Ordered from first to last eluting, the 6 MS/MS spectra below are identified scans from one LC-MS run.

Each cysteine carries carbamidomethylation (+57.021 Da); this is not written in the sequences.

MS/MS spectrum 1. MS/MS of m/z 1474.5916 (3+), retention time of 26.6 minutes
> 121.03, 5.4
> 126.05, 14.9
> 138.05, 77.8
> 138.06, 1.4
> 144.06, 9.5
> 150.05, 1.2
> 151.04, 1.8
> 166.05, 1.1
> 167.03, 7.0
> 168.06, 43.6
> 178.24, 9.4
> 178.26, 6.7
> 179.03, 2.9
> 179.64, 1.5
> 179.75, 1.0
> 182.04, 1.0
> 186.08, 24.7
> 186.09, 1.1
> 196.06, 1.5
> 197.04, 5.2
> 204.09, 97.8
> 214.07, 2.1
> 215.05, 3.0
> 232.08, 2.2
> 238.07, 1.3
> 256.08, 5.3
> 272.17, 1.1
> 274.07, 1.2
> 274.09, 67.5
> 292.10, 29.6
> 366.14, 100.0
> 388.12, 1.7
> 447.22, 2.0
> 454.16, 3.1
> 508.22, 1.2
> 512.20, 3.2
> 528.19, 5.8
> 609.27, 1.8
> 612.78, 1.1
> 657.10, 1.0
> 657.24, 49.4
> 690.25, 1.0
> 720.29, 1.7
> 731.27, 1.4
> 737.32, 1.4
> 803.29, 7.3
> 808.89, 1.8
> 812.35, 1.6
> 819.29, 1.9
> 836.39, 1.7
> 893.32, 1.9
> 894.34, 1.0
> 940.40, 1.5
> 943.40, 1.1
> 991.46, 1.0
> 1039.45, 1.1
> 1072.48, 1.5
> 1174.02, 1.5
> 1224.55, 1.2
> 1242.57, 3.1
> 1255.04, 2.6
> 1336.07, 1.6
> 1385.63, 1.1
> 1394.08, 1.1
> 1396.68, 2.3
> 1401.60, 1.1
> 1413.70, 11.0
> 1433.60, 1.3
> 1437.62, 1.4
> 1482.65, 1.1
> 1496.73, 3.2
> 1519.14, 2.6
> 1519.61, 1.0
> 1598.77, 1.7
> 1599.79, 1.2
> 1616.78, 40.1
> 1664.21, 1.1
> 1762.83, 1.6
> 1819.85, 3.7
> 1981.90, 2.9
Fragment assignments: y4 (508.22), y5 (609.27), y6 (737.32), y7 (836.39), y6-NH3 (720.29), b4-H2O (447.22), oxonium HexNAc fragment (138.05), oxonium HexNAc fragment (144.06), oxonium HexNAc-2H2O (168.06), oxonium HexNAc-H2O (186.08), oxonium HexNAc (204.09), oxonium NeuAc-H2O (274.09), oxonium NeuAc (292.10), oxonium HexHexNAc (366.14), oxonium HexHexNAcFuc (512.20), oxonium Hex2HexNAc (528.19), oxonium HexHexNAcNeuAc (657.24), Y1++ (808.89), Y3++ (991.46), Y4++ (1072.48), Y0 (1413.70), Y1 (1616.78), Y1+Fuc (1762.83), Y2 (1819.85), Y3 (1981.90)
Top candidate: ITYSIVQTN(HexNAc5Hex6Fuc1NeuAc3)CSK picked at isotope +1 - 0.90
Formula: C175H286N24O104S
Matched intensity: 81%
Measured neutral mass: 4420.753 Da (M+1 peak)

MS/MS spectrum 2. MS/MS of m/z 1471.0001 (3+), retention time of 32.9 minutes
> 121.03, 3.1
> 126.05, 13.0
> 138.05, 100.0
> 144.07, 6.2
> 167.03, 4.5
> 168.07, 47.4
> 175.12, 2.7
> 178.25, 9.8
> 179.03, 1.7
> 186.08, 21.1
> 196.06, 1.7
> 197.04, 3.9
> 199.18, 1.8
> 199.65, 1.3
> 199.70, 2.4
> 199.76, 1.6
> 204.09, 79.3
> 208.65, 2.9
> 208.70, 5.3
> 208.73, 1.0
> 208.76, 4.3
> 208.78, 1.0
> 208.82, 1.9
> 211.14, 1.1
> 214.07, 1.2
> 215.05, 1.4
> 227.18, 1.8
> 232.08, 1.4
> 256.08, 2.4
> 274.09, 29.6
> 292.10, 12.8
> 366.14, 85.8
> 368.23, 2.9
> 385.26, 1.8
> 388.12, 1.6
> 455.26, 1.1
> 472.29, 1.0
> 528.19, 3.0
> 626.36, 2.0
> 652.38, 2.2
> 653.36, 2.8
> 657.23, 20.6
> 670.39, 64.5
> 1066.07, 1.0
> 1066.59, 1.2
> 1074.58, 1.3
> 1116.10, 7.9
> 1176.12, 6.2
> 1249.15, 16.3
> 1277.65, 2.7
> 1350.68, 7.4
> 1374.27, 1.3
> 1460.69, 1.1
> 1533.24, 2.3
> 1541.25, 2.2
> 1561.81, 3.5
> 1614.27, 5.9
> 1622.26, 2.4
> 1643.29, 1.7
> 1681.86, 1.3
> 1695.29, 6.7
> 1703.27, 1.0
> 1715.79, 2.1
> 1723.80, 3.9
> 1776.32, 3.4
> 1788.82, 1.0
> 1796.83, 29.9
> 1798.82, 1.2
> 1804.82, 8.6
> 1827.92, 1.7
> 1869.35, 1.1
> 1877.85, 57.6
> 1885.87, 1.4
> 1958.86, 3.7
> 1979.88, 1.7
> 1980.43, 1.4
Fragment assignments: y1 (175.12), y3 (385.26), y4 (472.29), y6 (670.39), b2 (227.18), y3-NH3 (368.23), y4-NH3 (455.26), y6-H2O (652.38), y6-NH3 (653.36), a2 (199.18), oxonium HexNAc fragment (138.05), oxonium HexNAc fragment (144.07), oxonium HexNAc-2H2O (168.07), oxonium HexNAc-H2O (186.08), oxonium HexNAc (204.09), oxonium NeuAc-H2O (274.09), oxonium NeuAc (292.10), oxonium HexHexNAc (366.14), oxonium Hex2HexNAc (528.19), oxonium HexHexNAcNeuAc (657.23), Y0++ (1074.58), Y1++ (1176.12), internal PL (211.14)
Top candidate: IIVPLNNREN(HexNAc5Hex5Fuc1NeuAc1)ISDPTSPLR - 0.90
Formula: C180H300N34O92
Matched intensity: 66%
Measured neutral mass: 4409.978 Da

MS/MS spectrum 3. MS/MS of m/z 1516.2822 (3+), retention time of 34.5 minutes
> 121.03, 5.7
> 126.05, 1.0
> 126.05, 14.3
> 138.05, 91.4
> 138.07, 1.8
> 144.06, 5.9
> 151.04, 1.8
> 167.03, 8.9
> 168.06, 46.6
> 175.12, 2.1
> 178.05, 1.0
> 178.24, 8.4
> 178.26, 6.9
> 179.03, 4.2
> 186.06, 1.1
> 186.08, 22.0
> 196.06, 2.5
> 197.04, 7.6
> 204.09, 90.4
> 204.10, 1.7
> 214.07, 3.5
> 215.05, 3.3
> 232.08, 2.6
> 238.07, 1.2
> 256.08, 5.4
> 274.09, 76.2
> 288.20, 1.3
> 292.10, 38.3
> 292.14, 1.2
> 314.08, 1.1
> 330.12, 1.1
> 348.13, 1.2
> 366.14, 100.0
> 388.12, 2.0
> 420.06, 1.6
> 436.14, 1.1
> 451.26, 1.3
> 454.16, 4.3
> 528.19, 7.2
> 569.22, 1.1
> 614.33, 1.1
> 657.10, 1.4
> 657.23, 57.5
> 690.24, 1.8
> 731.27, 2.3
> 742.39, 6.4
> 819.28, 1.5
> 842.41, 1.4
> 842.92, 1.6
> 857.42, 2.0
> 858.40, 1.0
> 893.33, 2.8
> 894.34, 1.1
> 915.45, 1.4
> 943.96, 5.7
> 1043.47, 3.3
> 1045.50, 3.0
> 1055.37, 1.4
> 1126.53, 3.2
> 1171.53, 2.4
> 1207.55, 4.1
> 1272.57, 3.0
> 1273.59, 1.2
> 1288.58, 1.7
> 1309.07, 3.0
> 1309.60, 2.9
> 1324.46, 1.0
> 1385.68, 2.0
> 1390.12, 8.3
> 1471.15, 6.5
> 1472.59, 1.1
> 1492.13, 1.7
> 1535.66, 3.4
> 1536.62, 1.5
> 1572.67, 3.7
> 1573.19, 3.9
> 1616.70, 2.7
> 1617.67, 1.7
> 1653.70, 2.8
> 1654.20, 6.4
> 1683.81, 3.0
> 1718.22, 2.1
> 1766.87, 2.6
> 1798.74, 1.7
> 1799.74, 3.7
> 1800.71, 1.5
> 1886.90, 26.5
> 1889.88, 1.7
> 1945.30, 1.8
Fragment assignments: y1 (175.12), y2 (288.20), y3 (451.26), y4 (614.33), y5 (742.39), y6 (857.42), y8 (1043.47), y9 (1171.53), y10 (1272.57), y11 (1385.68), oxonium HexNAc fragment (138.05), oxonium HexNAc fragment (144.06), oxonium HexNAc-2H2O (168.06), oxonium HexNAc-H2O (186.08), oxonium HexNAc (204.09), oxonium NeuAc-H2O (274.09), oxonium NeuAc (292.10), oxonium HexHexNAc (366.14), oxonium Hex2HexNAc (528.19), oxonium HexHexNAcNeuAc (657.23), Y0++ (842.41), Y1++ (943.96), Y2++ (1045.50), Y3++ (1126.53), Y4++ (1207.55), Y5++ (1288.58), Y0 (1683.81), Y1 (1886.90), Y0++ iso1 (842.92)
Top candidate: LAN(HexNAc5Hex6NeuAc3)LTQGEDQYYLR picked at isotope +2 - 0.90
Formula: C183H290N28O104
Matched intensity: 77%
Measured neutral mass: 4545.825 Da (M+2 peak)

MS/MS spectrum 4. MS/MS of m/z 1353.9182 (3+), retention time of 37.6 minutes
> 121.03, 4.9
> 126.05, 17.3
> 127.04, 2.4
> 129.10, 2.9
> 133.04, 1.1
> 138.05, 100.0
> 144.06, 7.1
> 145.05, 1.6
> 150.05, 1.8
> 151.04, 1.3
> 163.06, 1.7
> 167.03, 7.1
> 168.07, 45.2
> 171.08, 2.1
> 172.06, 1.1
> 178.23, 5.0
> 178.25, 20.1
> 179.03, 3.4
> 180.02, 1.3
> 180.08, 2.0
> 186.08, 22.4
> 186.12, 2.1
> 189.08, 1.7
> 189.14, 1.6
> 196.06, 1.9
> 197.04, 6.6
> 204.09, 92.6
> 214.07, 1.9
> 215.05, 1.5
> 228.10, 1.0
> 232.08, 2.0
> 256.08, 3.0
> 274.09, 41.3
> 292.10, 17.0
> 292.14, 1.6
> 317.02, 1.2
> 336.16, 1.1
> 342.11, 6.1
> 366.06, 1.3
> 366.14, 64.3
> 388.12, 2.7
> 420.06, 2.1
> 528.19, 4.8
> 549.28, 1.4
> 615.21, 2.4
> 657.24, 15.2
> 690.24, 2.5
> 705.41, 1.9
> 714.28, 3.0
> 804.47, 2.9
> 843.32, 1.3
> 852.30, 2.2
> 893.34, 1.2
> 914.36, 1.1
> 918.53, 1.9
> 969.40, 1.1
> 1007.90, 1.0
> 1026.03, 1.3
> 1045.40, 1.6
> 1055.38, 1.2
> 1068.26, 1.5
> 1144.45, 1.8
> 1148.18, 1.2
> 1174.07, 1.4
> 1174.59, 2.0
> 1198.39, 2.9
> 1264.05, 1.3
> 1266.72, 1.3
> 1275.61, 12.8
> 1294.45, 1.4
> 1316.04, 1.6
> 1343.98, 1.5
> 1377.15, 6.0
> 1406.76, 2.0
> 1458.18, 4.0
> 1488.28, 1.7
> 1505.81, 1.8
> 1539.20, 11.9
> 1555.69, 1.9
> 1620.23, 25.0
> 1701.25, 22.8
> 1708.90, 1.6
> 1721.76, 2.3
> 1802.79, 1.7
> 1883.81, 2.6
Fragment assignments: y2 (342.11), y5 (615.21), y6 (714.28), y7 (843.32), y8 (914.36), y9 (1045.40), b7 (705.41), b8 (804.47), oxonium HexNAc fragment (138.05), oxonium HexNAc fragment (144.06), oxonium HexNAc-2H2O (168.07), oxonium HexNAc-H2O (186.08), oxonium HexNAc (204.09), oxonium NeuAc-H2O (274.09), oxonium NeuAc (292.10), oxonium HexHexNAc (366.14), oxonium Hex2HexNAc (528.19), oxonium HexHexNAcNeuAc (657.24), Y0++ (1174.07), Y1++ (1275.61), Y2++ (1377.15), Y3++ (1458.18), Y4++ (1539.20), Y5++ (1620.23), internal GK (186.12), internal PTH (336.16), internal PTHVN (549.28), imm. C(cam) (133.04)
Top candidate: LAGKPTHVN(HexNAc3Hex5NeuAc1)VSVVMAEVDGTCY picked at isotope +2 - 0.90
Formula: C166H269N31O81S2
Matched intensity: 74%
Measured neutral mass: 4058.733 Da (M+2 peak)

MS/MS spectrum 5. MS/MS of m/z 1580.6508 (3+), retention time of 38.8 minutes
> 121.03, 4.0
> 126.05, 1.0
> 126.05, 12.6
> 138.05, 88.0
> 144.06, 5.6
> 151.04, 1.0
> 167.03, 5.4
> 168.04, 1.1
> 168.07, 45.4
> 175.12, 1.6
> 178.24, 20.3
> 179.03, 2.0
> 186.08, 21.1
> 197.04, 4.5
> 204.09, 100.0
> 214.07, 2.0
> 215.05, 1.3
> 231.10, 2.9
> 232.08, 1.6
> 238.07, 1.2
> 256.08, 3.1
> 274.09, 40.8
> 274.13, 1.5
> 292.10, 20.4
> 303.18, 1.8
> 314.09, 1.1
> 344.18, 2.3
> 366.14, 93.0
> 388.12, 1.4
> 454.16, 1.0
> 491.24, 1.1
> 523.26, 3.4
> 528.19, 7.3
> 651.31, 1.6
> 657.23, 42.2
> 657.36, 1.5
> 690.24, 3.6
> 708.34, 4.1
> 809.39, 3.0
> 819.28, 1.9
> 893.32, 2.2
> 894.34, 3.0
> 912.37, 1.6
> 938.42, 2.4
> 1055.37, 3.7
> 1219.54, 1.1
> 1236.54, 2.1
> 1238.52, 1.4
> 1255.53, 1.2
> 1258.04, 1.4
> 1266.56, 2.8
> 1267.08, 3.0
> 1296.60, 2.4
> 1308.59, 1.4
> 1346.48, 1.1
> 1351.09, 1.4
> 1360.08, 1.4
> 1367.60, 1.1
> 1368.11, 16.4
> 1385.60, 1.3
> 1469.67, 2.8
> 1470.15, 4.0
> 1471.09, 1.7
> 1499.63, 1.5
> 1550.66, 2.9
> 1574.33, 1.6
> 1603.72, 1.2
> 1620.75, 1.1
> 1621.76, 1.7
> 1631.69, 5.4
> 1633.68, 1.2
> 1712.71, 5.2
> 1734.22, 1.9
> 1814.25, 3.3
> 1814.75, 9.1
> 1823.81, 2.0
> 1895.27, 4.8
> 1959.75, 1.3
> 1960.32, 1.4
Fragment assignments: y1 (175.12), y2 (303.18), y4 (523.26), y5 (651.31), y6 (708.34), y7 (809.39), y8 (938.42), y11 (1296.60), y15 (1620.75), b2 (231.10), b3 (344.18), b4 (491.24), b8 (912.37), b12 (1236.54), b13 (1367.60), oxonium HexNAc fragment (138.05), oxonium HexNAc fragment (144.06), oxonium HexNAc-2H2O (168.07), oxonium HexNAc-H2O (186.08), oxonium HexNAc (204.09), oxonium NeuAc-H2O (274.09), oxonium NeuAc (292.10), oxonium HexHexNAc (366.14), oxonium Hex2HexNAc (528.19), oxonium HexHexNAcNeuAc (657.23), Y0++ (1266.56), Y1++ (1368.11), Y2++ (1469.67), Y3++ (1550.66), Y4++ (1631.69), Y5++ (1712.71), y15 iso1 (1621.76)
Top candidate: TELFSSSCPGGIMLNETGQGYQR with an N-glycan of about 2206 Da, composition not settled, taking the precursor as the M+2 isotope peak - 0.90
Measured neutral mass: 4738.931 Da

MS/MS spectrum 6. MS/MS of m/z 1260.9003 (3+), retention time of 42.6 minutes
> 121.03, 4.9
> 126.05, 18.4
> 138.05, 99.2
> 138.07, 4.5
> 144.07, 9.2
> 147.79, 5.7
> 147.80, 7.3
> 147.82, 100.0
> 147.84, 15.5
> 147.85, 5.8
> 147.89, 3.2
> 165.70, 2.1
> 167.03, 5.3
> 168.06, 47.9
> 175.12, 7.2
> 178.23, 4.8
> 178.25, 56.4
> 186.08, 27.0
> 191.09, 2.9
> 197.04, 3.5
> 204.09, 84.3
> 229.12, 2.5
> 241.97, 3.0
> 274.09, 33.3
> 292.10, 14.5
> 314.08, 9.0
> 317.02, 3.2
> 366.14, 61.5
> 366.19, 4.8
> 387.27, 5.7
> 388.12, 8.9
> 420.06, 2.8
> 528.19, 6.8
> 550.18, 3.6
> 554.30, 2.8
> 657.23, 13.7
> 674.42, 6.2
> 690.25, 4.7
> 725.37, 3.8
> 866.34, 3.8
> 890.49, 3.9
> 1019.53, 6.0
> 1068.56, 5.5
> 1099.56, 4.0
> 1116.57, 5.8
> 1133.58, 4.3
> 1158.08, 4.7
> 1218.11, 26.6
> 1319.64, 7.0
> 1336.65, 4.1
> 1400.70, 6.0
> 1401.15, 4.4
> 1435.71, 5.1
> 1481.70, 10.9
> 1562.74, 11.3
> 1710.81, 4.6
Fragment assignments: y1 (175.12), y3 (387.27), y6 (674.42), y8 (890.49), y9 (1019.53), y10 (1133.58), b2 (229.12), b7 (725.37), y10-NH3 (1116.57), oxonium HexNAc fragment (138.05), oxonium HexNAc fragment (144.07), oxonium HexNAc-2H2O (168.06), oxonium HexNAc-H2O (186.08), oxonium HexNAc (204.09), oxonium NeuAc-H2O (274.09), oxonium NeuAc (292.10), oxonium HexHexNAc (366.14), oxonium Hex2HexNAc (528.19), oxonium HexHexNAcNeuAc (657.23), Y1++ (1218.11), Y2++ (1319.64), Y3++ (1400.70), Y4++ (1481.70), Y5++ (1562.74), internal PTNLQ (554.30)
Top candidate: LDAPTNLQFVN(HexNAc3Hex4NeuAc1)ETDSTVLVR - 0.90
Formula: C156H254N30O77
Matched intensity: 62%
Measured neutral mass: 3779.679 Da

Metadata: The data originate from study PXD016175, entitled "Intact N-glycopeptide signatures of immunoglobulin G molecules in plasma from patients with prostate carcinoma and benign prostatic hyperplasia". This one is from Homo sapiens. The study asks whether site-specific intact N-glycopeptide profiles of plasma immunoglobulin G can tell prostate carcinoma apart from benign prostatic hyperplasia before surgery. Purified plasma IgG from patients in each group was digested, enriched for glycopeptides and analysed by label-free LC-MS/MS, giving subclass- and site-specific quantification. Plasma IgG purified, digested by FASP (DTT reduction, IAA alkylation, trypsin), intact N-glycopeptides enriched with HILIC, label-free LC-MS/MS on Orbitrap Fusion Lumos (52 min gradient); pGlyco 2.0 and MaxQuant analysis. Sample conditions: material: blood plasma, purified IgG; clinical group: prostate carcinoma; extract: HILIC N-glycopeptide enrichment. The protease used was trypsin. Precursors were fragmented using HCD; instrument: Orbitrap Fusion Lumos.